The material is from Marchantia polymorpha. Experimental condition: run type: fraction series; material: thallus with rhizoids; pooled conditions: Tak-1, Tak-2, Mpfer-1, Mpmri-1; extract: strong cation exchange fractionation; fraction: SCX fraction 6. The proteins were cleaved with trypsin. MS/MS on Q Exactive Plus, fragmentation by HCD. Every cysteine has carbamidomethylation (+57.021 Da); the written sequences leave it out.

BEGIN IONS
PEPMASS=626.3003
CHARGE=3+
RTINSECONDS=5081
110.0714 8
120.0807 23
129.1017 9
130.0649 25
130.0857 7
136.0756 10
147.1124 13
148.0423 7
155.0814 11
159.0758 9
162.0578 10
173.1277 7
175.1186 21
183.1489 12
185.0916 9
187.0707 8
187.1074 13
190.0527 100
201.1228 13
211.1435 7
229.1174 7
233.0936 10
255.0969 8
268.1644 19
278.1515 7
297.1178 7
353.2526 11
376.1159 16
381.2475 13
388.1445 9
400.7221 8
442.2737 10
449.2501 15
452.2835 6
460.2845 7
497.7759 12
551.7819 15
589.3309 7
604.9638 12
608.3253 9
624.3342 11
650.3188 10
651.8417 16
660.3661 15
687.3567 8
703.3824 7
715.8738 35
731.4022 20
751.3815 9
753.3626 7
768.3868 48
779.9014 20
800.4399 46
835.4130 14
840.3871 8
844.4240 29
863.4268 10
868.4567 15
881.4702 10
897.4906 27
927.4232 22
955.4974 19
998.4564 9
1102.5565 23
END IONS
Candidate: (ac)-M(ox)EGAGASIFSHAAELATR
Estimated confidence: almost certain, 99%
Close rivals: none in contention
Modifications: acetylation on the N-terminus and oxidation on M1; Chemical formula: C79H125N23O28S; Bond coverage: 15 of 17; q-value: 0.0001; Neutral mass: 1875.879 Da
Peak assignments: 110.0714 (H immonium) | 120.0807 (F immonium) | 159.0758 (internal AS) | 162.0578 (a1) | 173.1277 (internal SI-CO) | 175.1186 (y1) | 187.0707 (internal EG) | 190.0527 (b1) | 201.1228 (internal SI) | 255.0969 (b2-CH4SO) | 376.1159 (b3) | 442.2737 (y4-H2O) | 460.2845 (y4) | 551.7819 (y10²⁺) | 589.3309 (y5) | 604.9638 (precursor-CH4SO³⁺) | 608.3253 (y11²⁺) | 651.8417 (y12²⁺) | 660.3661 (y6) | 687.3567 (y13²⁺) | 715.8738 (y14²⁺) | 731.4022 (y7) | 751.3815 (y15²⁺) | 779.9014 (y16²⁺) | 835.4130 (y17-H2O²⁺) | 844.4240 (y17²⁺) | 868.4567 (y8) | 955.4974 (y9) | 1102.5565 (y10)